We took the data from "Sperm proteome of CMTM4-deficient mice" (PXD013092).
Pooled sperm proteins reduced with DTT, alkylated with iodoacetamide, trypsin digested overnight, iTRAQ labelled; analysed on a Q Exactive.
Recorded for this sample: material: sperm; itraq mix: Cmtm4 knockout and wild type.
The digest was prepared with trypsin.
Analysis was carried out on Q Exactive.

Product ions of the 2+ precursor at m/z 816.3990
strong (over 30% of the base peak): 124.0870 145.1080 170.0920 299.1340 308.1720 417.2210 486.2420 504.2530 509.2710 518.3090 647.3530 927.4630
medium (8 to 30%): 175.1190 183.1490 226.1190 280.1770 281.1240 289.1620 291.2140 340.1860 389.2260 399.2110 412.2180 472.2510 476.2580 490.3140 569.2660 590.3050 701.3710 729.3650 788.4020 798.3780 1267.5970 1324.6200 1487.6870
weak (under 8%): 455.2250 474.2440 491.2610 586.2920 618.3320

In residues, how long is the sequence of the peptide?
The peptide has 13 residues.

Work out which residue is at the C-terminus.
It is arginine (R).

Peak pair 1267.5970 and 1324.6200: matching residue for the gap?
Between the peaks lies a gap of 57.0230, matching glycine (G), for which the residue mass is 57.0215.

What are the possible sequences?
[iTRAQ4plex]-YGPQDNQVNPAER
Probability: 99%
Close rivals: n/a

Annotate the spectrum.
145.1080 → intact tag
175.1190 → y1
280.1770 → a1
308.1720 → b1
455.2250 → y4-NH3
472.2510 → y4
569.2660 → y5-NH3
586.2920 → y5
590.3050 → b4
927.4630 → y8
1267.5970 → y11
1324.6200 → y12